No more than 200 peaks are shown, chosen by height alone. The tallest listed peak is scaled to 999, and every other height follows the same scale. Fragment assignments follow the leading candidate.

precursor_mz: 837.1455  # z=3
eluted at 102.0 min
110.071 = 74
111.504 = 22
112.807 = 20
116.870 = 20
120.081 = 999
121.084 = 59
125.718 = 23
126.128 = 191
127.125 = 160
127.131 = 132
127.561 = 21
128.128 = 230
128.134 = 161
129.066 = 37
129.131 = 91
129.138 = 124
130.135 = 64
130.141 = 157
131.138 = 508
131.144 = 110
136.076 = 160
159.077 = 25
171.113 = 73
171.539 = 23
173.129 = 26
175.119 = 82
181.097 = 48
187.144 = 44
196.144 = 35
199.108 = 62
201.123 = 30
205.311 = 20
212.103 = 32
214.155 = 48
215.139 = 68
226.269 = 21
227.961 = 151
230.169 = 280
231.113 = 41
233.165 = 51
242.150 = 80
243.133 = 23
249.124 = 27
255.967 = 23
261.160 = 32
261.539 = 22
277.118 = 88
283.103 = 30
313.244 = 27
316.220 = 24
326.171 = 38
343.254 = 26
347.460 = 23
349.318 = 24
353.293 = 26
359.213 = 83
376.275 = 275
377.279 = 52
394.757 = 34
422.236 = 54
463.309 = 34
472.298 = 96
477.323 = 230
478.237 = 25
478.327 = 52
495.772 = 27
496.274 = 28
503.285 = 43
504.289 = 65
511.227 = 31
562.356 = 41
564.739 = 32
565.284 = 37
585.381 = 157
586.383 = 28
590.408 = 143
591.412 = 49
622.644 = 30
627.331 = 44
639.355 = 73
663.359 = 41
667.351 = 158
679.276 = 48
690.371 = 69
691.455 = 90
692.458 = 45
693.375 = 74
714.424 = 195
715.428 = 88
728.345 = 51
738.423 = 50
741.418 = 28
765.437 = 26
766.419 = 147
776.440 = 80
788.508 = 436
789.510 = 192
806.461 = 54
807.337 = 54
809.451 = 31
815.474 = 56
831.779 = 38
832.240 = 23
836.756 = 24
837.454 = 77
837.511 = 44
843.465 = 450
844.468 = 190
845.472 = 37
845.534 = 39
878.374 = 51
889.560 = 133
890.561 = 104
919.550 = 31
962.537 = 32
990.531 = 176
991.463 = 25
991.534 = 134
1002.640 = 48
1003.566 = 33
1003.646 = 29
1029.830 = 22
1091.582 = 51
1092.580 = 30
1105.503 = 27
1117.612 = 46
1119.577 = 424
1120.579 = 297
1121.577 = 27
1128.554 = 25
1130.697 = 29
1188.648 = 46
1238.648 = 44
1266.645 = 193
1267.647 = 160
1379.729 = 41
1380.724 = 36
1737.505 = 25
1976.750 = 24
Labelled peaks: 376.275 y1; 477.323 y2; 590.408 y3; 691.455 y4; 788.508 y5; 394.757 y5++; 889.560 y6; 1002.640 y7; 1130.697 y8; 359.213 b1; 472.298 b2; 585.381 b3; 714.424 b4; 843.465 b5; 990.531 b6; 1119.577 b7; 1266.645 b8; 1379.729 b9; 815.474 a5; 962.537 a6; 1091.582 a7; 1238.648 a8; 171.113 internal TP-CO; 181.097 internal TP-H2O; 187.144 internal IT-CO; 199.108 internal TP; 214.155 internal IQ-CO; 215.139 internal IT; 233.165 internal FI-CO; 242.150 internal IQ; 243.133 internal LE; 249.124 internal EF-CO; 261.160 internal FI; 277.118 internal EF; 120.081 imm(F); 230.169 cleaved tag; 126.128 reporter; 127.125 reporter; 127.131 reporter; 128.128 reporter; 128.134 reporter; 129.131 reporter; 129.138 reporter; 130.135 reporter; 130.141 reporter; 131.138 reporter; 131.144 reporter; 121.084 imm(F) isotope; 377.279 y1 isotope; 478.327 y2 isotope; 586.383 b3 isotope; 591.412 y3 isotope; 692.458 y4 isotope; 715.428 b4 isotope; 789.510 y5 isotope; 844.468 b5 isotope; 845.472 b5 2nd isotope; 890.561 y6 isotope; 991.534 b6 isotope; 1003.646 y7 isotope; 1092.580 a7 isotope; 1120.579 b7 isotope; 1121.577 b7 2nd isotope; 1267.647 b8 isotope; 1380.724 b9 isotope
First choice: (+229.16)-EILEEFEFIQITPTLTK(+229.16)
Certainty: 0.99
Chemical formula: C112[13C]8H191N21[15N]2O34; Mass error: +0.6 ppm; Intensity explained: 73%; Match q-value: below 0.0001; Source protein: CAP, isoform R (CAP, Q966V0); Location: 114-130

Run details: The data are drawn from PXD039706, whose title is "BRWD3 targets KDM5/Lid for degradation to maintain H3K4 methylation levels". The biological source of the sample is Drosophila melanogaster. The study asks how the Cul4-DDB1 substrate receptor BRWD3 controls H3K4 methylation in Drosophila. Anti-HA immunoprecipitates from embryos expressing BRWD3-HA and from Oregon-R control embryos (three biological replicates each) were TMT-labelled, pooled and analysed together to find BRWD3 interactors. Conditions of this sample: material: embryos; time: 18-24 h after egg laying; extract: anti-HA immunoprecipitation; mixed conditions: BRWD3-HA IP and Oregon-R control IP, 3 replicates each. Digestion of the proteins employed trypsin. The instrument in this experiment was Orbitrap Fusion; ions were fragmented by HCD.